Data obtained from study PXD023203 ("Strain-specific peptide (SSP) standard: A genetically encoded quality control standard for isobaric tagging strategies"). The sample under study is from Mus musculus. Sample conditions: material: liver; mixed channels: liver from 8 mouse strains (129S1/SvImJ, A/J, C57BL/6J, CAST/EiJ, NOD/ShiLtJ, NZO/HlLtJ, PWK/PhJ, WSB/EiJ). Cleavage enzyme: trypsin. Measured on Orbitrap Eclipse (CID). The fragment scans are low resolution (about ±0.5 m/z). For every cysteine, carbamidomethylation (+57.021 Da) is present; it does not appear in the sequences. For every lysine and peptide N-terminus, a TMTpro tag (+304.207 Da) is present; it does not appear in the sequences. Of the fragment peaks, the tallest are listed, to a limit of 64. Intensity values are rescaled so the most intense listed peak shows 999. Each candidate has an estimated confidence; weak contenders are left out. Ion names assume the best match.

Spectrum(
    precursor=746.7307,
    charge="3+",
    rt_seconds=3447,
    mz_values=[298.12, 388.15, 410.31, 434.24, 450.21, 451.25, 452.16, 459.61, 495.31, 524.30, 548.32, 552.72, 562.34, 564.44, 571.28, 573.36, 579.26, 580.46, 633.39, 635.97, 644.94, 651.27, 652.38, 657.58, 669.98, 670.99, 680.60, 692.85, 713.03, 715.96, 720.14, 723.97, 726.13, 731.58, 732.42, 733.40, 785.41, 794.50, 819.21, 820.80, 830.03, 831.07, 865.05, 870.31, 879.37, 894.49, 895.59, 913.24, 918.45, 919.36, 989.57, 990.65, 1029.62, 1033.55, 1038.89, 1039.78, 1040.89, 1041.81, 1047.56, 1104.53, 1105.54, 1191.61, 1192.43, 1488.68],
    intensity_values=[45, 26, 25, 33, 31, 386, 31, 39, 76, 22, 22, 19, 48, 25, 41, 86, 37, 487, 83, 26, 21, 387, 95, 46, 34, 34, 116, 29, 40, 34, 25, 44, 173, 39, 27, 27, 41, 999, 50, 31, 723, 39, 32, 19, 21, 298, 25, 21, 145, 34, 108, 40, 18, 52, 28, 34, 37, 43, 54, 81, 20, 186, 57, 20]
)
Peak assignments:
* 451.25 = y1
* 452.16 = y1 isotope
* 524.30 = y7 2+
* 580.46 = y2
* 633.39 = y3-H2O
* 644.94 = b10 2+
* 651.27 = y3
* 652.38 = y3 isotope
* 680.60 = b11 2+
* 785.41 = b13-H2O 2+
* 794.50 = b13 2+
* 830.03 = b14 2+
* 879.37 = y5
* 918.45 = b6
* 919.36 = b6 isotope
* 989.57 = b7
* 990.65 = b7 isotope
* 1047.56 = y7
* 1104.53 = b8
* 1105.54 = b8 isotope
* 1191.61 = b9
* 1192.43 = b9 isotope
* 1488.68 = b12
Ranked matches: {"EAGEQVAS[+27.9949]SPAEVAEK": 0.85, "other": 0.15}
PTMs: formylation on S8 | Chemical formula: C83[13C]14H158N20[15N]4O35 | Monoisotopic mass: 2237.1673 Da | Explained intensity: 69% | Bond coverage: 10 of 15 | Source protein: 3-hydroxyisobutyrate dehydrogenase, mitochondrial (Hibadh, Q99L13) | Residues: 79-94 | Taxon: Mus musculus | Order not fixed by the main ion series: E1-V6